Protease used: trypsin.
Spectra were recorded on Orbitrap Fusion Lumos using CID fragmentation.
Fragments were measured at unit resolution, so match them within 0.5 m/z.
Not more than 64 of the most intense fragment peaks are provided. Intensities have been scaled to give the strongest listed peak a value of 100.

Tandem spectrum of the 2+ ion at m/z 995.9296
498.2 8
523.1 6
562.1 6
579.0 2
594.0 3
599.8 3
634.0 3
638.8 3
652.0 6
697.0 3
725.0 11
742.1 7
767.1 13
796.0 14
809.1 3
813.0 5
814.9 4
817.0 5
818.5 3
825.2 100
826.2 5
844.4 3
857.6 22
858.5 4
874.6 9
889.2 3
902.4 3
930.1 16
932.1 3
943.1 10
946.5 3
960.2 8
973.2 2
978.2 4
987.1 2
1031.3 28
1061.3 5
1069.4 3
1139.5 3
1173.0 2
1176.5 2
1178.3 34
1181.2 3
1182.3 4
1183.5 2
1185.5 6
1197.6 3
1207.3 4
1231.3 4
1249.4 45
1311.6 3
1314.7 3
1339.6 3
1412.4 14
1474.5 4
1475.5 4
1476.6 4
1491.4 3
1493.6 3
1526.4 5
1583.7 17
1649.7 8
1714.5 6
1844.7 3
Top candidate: YLMGNYAFTYDEDFNK, probability 99%
Chemical formula: C92H123N19O29S | Calculated monoisotopic mass: 1989.8455 Da | Mass error: -0.4 ppm | Matched intensity: 56% | Cleavages seen: 11 of 15 | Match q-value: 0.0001 | Measured neutral mass: 1989.845 Da
Peak assignments:
523.1: y4
652.0: y5
767.1: y6
930.1: y7
1031.3: y8
1178.3: y9
1249.4: y10
1412.4: y11
1526.4: y12
1714.5: y14
857.6: y14²⁺
579.0: b5
742.1: b6
813.0: b7
960.2: b8
1061.3: b9
1339.6: b11
1844.7: b15
634.0: y5-H2O
1231.3: y10-H2O
562.1: b5-NH3
725.0: b6-NH3
796.0: b7-NH3
943.1: b8-NH3
1207.3: b10-NH3
1583.7: y13 or b13